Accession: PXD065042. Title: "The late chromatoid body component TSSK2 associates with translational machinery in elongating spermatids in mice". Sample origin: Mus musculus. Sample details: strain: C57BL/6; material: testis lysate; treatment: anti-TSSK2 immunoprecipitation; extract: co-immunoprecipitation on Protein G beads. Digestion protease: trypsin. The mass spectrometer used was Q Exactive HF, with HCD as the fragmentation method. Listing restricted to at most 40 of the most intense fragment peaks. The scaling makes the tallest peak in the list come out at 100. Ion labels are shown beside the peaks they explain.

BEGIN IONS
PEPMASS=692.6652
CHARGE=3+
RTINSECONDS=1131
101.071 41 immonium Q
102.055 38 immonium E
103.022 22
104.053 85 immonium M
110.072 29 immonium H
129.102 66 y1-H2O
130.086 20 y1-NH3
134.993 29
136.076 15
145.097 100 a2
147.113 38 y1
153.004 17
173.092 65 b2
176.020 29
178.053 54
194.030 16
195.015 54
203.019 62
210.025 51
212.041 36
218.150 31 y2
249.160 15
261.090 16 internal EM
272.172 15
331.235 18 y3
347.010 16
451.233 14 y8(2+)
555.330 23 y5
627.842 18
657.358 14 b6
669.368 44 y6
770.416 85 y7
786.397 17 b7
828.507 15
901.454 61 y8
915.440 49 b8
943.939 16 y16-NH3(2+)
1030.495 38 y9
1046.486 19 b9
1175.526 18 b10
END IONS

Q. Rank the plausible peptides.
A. TAQDKIEEMEMTNSHLAK
Reliability: 0.99

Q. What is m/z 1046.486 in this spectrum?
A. The peak at m/z 1046.486 comes from b9, that is, the first 9 residues (TAQDKIEEM), charge 1+.

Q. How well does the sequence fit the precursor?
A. +3.6 ppm, based on a calculated m/z of 692.6627.

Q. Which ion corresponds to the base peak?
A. mz=145.097; ion=a2; description=the first 2 residues (TA), charge 1+, minus CO